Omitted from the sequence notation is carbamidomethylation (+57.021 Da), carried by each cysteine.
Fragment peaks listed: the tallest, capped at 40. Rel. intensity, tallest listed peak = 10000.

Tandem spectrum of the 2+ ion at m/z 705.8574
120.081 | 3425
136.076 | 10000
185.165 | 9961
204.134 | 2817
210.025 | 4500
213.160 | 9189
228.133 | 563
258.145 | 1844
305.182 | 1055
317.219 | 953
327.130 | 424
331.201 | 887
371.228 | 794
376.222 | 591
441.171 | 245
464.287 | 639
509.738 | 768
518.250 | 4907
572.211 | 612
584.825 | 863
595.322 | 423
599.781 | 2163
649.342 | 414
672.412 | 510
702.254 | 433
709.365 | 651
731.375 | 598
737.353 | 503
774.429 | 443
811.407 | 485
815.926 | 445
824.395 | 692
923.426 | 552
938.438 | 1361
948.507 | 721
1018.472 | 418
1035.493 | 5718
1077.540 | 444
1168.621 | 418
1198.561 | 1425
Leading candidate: VLYPNDNMFLGK
How sure: 0.99
Monoisotopic mass: 1409.7013 Da
Intensity explained: 78%
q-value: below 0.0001
Protein: Alpha-1,4 glucan phosphorylase (pygl-1, Q9N5U1)
Species: Caenorhabditis elegans
Observed mass: 1409.700 Da
What each peak is:
  136.076 imm Y
  185.165 a2
  213.160 b2
  1035.493 y9
  518.250 y9^2
  120.081 imm F
  204.134 y2
  599.781 y10^2
  1198.561 y10
  938.438 y8
  317.219 y3
  509.738 y9-NH3^2
  824.395 y7
  709.365 y6
  464.287 y4
  572.211 int PNDNM
  376.222 b3
  327.130 int PND
  595.322 y5
  1018.472 y9-NH3
  441.171 int PNDN

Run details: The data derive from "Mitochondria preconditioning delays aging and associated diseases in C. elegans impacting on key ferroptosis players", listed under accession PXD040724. Source species: Caenorhabditis elegans. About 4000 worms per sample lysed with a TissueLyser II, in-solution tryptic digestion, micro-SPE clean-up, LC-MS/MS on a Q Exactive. Recorded for this sample: material: whole worms; extract: tryptic digest of worm lysate. The digest was prepared with trypsin. Measured on Q Exactive.